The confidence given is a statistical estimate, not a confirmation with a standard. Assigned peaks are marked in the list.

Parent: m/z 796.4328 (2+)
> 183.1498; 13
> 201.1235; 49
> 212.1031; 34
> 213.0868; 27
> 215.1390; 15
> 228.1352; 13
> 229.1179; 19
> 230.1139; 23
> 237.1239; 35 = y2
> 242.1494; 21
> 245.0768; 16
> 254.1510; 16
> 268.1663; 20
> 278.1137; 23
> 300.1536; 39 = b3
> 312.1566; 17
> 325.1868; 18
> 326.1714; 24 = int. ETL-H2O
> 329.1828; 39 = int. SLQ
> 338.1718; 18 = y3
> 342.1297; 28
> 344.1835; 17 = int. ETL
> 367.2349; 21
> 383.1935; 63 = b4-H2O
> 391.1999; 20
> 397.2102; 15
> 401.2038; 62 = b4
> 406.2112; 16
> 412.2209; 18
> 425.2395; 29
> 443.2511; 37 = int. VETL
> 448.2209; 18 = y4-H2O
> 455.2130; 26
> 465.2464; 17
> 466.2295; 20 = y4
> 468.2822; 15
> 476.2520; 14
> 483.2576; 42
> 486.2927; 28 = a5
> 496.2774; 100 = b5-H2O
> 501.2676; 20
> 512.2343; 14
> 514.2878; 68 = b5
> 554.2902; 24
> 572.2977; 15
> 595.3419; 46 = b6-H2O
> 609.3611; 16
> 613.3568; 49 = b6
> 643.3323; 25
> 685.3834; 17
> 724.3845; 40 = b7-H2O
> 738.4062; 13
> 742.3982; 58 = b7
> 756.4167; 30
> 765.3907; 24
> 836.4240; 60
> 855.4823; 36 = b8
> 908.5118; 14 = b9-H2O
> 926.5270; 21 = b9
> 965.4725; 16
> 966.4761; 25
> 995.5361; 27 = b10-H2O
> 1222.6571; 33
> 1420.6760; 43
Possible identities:
- AVETLVELASLQTAF | almost certain, 99%
Modified residues: none
Chemical formula: C72H118N16O24
Error: +0.4 ppm
Cleavages seen: 10 of 14
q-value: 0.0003
Taxon: Saccharomyces cerevisiae
Measured neutral mass: 1590.851 Da
Stretches of unproven order: A1-E3, S10-L11, A14-F15

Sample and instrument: The biological source of the sample is Saccharomyces cerevisiae. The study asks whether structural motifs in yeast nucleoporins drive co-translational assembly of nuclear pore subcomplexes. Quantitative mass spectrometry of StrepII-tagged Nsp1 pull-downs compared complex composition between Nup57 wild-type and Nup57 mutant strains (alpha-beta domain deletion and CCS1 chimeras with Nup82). Conditions of this sample: material: affinity pull-down eluate. The protease used was trypsin. The instrument in this experiment was Orbitrap Fusion Lumos. The software merged each recognised isotope cluster into one peak at charge 1.